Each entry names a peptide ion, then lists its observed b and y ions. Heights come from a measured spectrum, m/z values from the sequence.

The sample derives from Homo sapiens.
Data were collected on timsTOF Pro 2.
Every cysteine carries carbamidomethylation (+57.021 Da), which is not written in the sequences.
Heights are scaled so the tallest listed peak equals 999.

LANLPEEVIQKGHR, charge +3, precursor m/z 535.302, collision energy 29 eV
<p m="596.8253" h="999"/> (y10(2+))
<p m="738.4370" h="575"/> (y6)
<p m="745.9073" h="450"/> (y13(2+))
<p m="497.2943" h="359"/> (y4)
<p m="625.3528" h="346"/> (y5)
<p m="369.1993" h="222"/> (y3)
<p m="299.1714" h="170"/> (b3)
<p m="837.5054" h="157"/> (y7)
<p m="483.7776" h="144"/> (y8(2+))
<p m="653.3673" h="144"/> (y11(2+))
<p m="710.3888" h="131"/> (y12(2+))
<p m="1192.6433" h="72"/> (y10)
<p m="966.5479" h="65"/> (y8)

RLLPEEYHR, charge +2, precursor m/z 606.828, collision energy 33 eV
<p m="943.4632" h="999"/> (y7)
<p m="733.3264" h="755"/> (y5)
<p m="830.3792" h="755"/> (y6)
<p m="604.2838" h="658"/> (y4)
<p m="475.2412" h="329"/> (y3)

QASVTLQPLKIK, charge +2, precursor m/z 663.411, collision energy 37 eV
<p m="287.1350" h="999"/> (b3)
<p m="728.3937" h="552"/> (b7)
<p m="940.6190" h="314"/> (y8)
<p m="501.3759" h="238"/> (y4)
<p m="598.4286" h="238"/> (y5)
<p m="388.2918" h="219"/> (y3)
<p m="1126.7195" h="124"/> (y10)
<p m="726.4872" h="114"/> (y6)
<p m="839.5713" h="95"/> (y7)

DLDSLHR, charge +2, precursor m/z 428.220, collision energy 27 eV
<p m="627.3209" h="999"/> (y5)
<p m="512.2939" h="321"/> (y4)
<p m="312.1779" h="114"/> (y2)
<p m="544.2613" h="113"/> (b5)
<p m="425.2619" h="76"/> (y3)
<p m="229.1183" h="75"/> (b2)
<p m="344.1452" h="31"/> (b3)

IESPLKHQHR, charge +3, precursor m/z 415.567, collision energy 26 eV
<p m="577.2953" h="999"/> (y4)
<p m="705.3903" h="835"/> (y5)
<p m="440.2365" h="619"/> (y3)
<p m="501.7832" h="468"/> (y8(2+))
<p m="818.4744" h="468"/> (y6)
<p m="312.1779" h="367"/> (y2)
<p m="458.2672" h="164"/> (y7(2+))

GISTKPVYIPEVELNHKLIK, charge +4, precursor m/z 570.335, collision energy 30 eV
<p m="547.3400" h="999"/> (y9(2+))
<p m="660.3877" h="749"/> (y11(2+))
<p m="611.8613" h="723"/> (y10(2+))
<p m="1093.6729" h="710"/> (y9)
<p m="423.7396" h="631"/> (b8(2+))
<p m="501.3759" h="526"/> (y4)
<p m="433.2845" h="500"/> (y7(2+))
<p m="994.6044" h="394"/> (y8)
<p m="1319.7682" h="381"/> (y11)
<p m="260.1969" h="368"/> (y2)
<p m="487.2875" h="355"/> (b5)
<p m="683.4086" h="302"/> (b7)
<p m="959.5560" h="302"/> (b9)
<p m="846.4720" h="276"/> (b8)
<p m="1222.7155" h="197"/> (y10)
<p m="752.4777" h="158"/> (y6)